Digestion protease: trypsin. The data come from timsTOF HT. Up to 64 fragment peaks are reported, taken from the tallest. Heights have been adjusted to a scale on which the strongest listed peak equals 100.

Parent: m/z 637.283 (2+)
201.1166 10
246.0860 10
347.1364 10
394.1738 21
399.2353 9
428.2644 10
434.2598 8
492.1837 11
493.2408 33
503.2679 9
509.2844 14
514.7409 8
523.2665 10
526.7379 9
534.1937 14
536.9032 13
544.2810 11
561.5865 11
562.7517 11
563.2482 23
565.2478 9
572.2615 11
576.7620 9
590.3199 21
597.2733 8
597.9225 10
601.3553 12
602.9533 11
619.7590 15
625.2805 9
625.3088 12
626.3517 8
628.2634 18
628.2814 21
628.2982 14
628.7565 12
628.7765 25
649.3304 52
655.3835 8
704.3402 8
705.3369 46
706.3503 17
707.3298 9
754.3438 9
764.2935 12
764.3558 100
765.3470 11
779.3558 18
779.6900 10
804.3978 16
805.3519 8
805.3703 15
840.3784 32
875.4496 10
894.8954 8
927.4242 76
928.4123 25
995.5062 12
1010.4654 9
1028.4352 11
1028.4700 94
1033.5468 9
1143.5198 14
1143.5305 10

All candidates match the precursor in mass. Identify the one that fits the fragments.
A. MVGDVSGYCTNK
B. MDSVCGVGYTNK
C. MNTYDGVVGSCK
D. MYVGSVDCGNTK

It is C, MNTYDGVVGSCK. Matched b and y ions: 1 for A, 0 for B, 9 for C and 1 for D.

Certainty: 0.99
Explained peaks: b2 246.0860, b3 347.1364, y4 394.1738, b4-18 492.1837, y5 493.2408, y10^2 514.7409, y11-18^2 562.7517, y11-17^2 563.2482, y7 649.3304, b7-17 764.2935, y8 764.3558, y9 927.4242, y10-18 1010.4654, y10 1028.4700